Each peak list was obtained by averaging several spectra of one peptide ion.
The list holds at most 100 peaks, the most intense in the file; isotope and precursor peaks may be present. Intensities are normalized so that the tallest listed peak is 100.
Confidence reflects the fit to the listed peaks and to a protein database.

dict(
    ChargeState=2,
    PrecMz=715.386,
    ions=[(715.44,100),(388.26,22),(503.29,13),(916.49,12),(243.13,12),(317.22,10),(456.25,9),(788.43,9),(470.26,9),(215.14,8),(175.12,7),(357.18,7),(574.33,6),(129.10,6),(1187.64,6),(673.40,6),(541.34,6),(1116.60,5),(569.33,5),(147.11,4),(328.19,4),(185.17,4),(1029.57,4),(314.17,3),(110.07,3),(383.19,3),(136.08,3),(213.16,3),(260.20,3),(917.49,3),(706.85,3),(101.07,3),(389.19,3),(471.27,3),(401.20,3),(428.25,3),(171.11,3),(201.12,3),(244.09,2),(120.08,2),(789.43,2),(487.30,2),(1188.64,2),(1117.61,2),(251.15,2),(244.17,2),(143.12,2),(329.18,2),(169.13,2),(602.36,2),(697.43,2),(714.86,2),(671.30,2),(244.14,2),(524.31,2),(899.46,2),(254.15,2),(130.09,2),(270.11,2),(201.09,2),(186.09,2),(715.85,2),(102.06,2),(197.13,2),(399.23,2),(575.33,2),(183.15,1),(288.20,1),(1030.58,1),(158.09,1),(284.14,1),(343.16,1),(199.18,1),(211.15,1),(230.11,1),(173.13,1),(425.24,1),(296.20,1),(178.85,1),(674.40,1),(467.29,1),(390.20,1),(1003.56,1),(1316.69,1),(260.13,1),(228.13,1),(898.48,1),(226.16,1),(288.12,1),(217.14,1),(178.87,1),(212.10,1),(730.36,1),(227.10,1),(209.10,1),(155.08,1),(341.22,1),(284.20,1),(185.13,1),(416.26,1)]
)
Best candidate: IEASLQDVSAQIR, probability 99%
Modified residues: none
Chemical formula: C60H104N18O22
Theoretical neutral mass: 1428.7573 Da
Intensity explained: 33%
Backbone bonds with an ion: 12 of 12
Stretches of unproven order: none
Fragment matches:
y8	916.49
b2	243.13
internal LQDV	456.25
y7	788.43
a2	215.14
y1	175.12
internal LQD	357.18
y5	574.33
y11	1187.64
y6	673.40
y10	1116.60
y9	1029.57
b3	314.17
b4-18	383.19
y8 13C	917.49
Q immonium	101.07
b4	401.20
y7 13C	789.43
y4	487.30
y11 13C	1188.64
y10 13C	1117.61
internal SLQ	329.18
b2 13C	244.14
y8-17	899.46
internal EAS-18	270.11
E immonium	102.06
y5 13C	575.33
y2	288.20
y9 13C	1030.58
y1-17	158.09
internal QDV	343.16
y6 13C	674.40
y12	1316.69
y8-18	898.48
internal EAS	288.12
y3	416.26

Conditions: The sample was sourced from Escherichia coli. Ions fragmented via HCD.